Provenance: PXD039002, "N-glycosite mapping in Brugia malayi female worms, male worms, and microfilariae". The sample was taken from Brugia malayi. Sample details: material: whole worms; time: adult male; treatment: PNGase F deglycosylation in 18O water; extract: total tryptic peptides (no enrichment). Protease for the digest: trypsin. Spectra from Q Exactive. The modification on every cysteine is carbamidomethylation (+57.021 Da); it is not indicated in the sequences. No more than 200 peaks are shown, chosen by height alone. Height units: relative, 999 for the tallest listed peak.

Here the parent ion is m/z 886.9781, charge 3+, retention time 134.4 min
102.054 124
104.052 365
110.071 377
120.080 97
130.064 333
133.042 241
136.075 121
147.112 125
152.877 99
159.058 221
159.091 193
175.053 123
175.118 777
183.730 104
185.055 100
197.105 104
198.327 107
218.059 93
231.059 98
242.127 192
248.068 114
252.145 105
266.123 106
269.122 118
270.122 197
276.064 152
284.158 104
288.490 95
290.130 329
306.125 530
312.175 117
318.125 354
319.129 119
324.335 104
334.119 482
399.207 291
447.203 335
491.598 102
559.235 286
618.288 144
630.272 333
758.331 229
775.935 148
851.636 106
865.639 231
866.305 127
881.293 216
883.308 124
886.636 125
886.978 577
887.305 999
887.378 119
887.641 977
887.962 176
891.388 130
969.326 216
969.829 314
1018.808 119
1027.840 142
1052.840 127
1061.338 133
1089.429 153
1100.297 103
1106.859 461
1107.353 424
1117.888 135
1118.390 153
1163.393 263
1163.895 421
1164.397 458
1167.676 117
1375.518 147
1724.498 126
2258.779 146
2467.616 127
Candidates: {"M(+15.99)WLCDGDDDCGDNSDEQACSHR": "near certain, 98%"}
Modifications: oxidation on M1
Theoretical neutral mass: 2657.9112 Da
Error: +0.5 ppm
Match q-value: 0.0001
Neutral mass: 2657.912 Da
Interpreted peaks: immonium E (102.054); immonium M (104.052); immonium H (110.071); immonium C(cam) (133.042); immonium W (159.091); y1 (175.118); int CG (218.059); int DD (231.059); int CS (248.068); b2-CH4SO (270.122); int CD (276.064); a2 (306.125); y2 (312.175); b2 (334.119); y3 (399.207); b3 (447.203); y4 (559.235); y5 (630.272); y6 (758.331); y20 3+ (775.935); p-CH4SO 3+ (865.639); p-NH3 3+ (881.293); y15 2+ (883.308); y17 2+ (969.326); y17 2+ isotope (969.829); y9 (1089.429); y19 2+ (1106.859); y19 2+ isotope (1107.353); y20 2+ (1163.393); y20 2+ isotope (1163.895); y20 2+ 2nd isotope (1164.397); y12 (1375.518)